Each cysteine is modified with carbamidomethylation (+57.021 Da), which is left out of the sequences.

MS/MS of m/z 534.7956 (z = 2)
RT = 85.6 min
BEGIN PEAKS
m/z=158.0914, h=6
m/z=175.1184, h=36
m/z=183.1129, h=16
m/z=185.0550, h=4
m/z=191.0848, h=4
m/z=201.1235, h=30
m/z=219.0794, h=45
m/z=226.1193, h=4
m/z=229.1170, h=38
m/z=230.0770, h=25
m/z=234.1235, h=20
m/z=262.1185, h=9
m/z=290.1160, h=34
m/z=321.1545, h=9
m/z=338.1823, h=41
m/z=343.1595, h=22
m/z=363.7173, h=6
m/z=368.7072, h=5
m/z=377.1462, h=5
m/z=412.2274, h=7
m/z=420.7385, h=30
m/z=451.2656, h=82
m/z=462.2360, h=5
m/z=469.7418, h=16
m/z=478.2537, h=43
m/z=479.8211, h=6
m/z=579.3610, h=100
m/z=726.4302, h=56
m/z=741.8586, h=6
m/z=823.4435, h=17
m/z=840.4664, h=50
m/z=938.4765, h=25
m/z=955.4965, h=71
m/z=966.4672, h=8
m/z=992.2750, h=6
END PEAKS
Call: IDNFKIYR
P(correct): 99%
Alternatives: none found
PTMs: none
Calculated monoisotopic mass: 1067.5764 Da
Intensity explained: 84%
Bonds covered: 7 of 7
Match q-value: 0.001
Order not fixed by the main ion series: none
Matched peaks:
158.09 y1-17
175.12 y1
201.12 a2
229.12 b2
230.08 internal DN
234.12 internal NF-28
262.12 internal NF
321.15 y2-17
338.18 y2
343.16 b3
363.72 y5^2
377.15 internal DNF
412.23 y6-17^2
420.74 y6^2
451.27 y3
469.74 y7-17^2
478.25 y7^2
579.36 y4
726.43 y5
823.44 y6-17
840.47 y6
938.48 y7-17
955.50 y7

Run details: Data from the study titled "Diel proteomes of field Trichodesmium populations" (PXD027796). Sample conditions: organism: Trichodesmium; material: colonies of mixed morphology; setting: open ocean surface, subtropical Atlantic; extract: SDS protein extract, tryptic digest. The protein sample was treated with trypsin for digestion. Acquisition was done on Q Exactive HF.